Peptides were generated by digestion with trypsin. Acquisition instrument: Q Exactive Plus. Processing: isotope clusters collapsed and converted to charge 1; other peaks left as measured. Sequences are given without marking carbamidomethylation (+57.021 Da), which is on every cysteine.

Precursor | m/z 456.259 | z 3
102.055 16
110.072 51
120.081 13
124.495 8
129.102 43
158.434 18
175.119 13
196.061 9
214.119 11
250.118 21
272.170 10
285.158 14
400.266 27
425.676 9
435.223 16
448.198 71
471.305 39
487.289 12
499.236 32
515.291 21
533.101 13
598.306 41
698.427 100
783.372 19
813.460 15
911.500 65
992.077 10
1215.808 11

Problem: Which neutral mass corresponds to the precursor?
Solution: Result 1365.755 Da; calc: (m/z − 1.00728) × 3.

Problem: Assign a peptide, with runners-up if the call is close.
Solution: HTIM(ox)VANLAPRK, 0.99

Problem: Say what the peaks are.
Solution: 400.266 -> y3 | 471.305 -> y4 | 698.427 -> y6 | 499.236 -> b4 | 250.118 -> b4++ | 598.306 -> b5 | 783.372 -> b7 | 129.102 -> y1-H2O | 285.158 -> int VAN | 110.072 -> imm. H